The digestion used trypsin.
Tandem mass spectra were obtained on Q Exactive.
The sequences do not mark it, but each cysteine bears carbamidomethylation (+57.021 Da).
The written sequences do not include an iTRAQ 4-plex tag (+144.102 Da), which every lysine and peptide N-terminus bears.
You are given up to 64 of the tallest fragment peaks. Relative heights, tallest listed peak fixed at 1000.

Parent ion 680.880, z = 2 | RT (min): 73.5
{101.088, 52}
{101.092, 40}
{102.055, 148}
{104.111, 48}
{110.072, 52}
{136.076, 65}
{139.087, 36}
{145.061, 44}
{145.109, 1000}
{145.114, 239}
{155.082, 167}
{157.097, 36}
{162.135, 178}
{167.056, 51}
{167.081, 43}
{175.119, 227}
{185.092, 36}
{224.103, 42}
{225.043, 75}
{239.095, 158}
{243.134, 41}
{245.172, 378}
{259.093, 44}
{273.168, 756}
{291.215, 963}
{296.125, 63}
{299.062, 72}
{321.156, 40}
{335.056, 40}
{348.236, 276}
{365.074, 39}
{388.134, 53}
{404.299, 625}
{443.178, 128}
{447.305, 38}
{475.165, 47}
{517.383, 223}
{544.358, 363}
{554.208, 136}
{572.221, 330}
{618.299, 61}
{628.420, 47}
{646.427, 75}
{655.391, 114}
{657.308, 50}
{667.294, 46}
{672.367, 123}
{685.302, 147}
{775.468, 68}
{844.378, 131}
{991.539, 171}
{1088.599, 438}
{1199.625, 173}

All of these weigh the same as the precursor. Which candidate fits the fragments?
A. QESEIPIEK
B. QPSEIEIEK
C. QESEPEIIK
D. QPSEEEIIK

D, that is, QPSEEEIIK. Counting the matched b and y ions gives 3 for A, 5 for B, 7 for C and 9 for D.

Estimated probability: 99%
Marked peaks: y1 at 291.215, y2 at 404.299, y3 at 517.383, y4 at 646.427, y5 at 775.468, y7 at 991.539, y8 at 1088.599, b1 at 273.168, b6 at 844.378, y4-H2O at 628.420, a1 at 245.172, precursor-NH3^2 at 672.367, internal-PS-CO at 157.097, internal-PS-H2O at 167.081, internal-PS at 185.092, internal-EI at 243.134, internal-EE at 259.093, internal-EEE at 388.134, internal-PSEE at 443.178, internal-SEEE at 475.165, internal-PSEEE at 572.221, internal-PSEEEI at 685.302, imm. E at 102.055, intact tag at 145.109